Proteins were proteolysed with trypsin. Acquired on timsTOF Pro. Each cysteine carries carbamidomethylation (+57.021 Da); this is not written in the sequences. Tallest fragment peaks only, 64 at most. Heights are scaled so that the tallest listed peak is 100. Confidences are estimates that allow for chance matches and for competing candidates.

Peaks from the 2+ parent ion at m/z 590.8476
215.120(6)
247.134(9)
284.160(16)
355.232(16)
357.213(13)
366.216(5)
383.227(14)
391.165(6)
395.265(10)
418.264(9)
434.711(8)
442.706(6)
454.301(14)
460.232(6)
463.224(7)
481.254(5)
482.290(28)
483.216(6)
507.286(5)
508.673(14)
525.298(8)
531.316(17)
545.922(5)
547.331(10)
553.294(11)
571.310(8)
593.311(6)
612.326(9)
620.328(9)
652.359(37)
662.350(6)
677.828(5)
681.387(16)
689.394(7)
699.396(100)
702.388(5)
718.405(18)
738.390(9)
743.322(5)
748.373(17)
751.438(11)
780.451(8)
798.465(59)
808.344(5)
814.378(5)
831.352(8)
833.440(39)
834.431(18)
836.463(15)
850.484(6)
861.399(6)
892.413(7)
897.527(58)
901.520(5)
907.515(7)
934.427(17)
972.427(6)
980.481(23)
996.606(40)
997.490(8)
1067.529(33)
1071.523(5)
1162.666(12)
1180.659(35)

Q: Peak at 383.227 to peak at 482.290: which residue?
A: Gap: 99.063 | Match: valine (V) | Residue mass: 99.068

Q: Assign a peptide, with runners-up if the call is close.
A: SPVVVPAGVEVK (firm)

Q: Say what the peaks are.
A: 531.316: y5 | 699.396: y7 | 798.465: y8 | 897.527: y9 | 996.606: y10 | 547.331: y11++ | 284.160: b3 | 383.227: b4 | 482.290: b5 | 357.213: y3-H2O | 681.387: y7-H2O | 780.451: y8-H2O | 689.394: b8-H2O | 355.232: a4 | 454.301: a5 | 395.265: internal PVVV | 553.294: internal PAGVEV

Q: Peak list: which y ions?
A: y5, y7, y8, y9, y10 and y11.